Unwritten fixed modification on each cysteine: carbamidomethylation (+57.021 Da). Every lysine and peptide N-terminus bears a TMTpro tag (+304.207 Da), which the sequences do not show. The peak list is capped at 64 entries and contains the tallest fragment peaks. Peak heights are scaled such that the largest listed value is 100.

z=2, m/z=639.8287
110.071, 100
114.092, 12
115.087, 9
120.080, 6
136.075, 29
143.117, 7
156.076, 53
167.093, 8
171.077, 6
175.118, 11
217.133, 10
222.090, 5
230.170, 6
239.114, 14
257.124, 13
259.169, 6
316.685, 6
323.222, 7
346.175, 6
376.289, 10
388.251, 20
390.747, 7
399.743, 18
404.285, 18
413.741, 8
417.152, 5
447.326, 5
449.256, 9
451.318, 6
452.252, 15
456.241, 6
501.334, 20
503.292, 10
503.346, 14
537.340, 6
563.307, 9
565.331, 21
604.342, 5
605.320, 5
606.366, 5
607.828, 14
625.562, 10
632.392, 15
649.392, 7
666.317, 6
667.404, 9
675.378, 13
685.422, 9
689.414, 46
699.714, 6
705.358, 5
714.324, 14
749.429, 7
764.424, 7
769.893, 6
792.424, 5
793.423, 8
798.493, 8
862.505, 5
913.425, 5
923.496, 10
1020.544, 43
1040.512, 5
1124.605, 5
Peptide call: M[Oxidation]IPSLCTH (0.99)
Theoretical neutral mass: 1277.6433 Da | Precursor error: -0.3 ppm | Explained intensity: 37% | Cleavages seen: 6 of 7 | Protein's organism: Homo sapiens | Precursor neutral mass: 1277.643 Da | Termini: one end was not made by the enzyme
Explained peaks: Imm-H (110.071) | y(1) (156.076) | y(2)-18 (239.114) | y(2) (257.124) | y(3) (417.152) | b(1) (452.252) | b(2)-64 (501.334) | a(2) (537.340) | b(2) (565.331) | prec-64(2+) (607.828) | b(4)-64 (685.422) | y(6) (714.324) | b(4) (749.429) | b(5) (862.505)

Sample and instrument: Biological source: Homo sapiens. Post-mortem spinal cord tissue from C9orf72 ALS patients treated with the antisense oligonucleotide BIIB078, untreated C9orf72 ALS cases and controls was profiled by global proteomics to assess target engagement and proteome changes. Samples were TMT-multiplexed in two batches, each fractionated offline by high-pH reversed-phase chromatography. Sample conditions: run type: fraction series; material: spinal cord tissue; extract: high-pH reversed-phase peptide fraction; fraction: 87. Protease: trypsin. Instrument: Orbitrap Astral; fragmentation: HCD.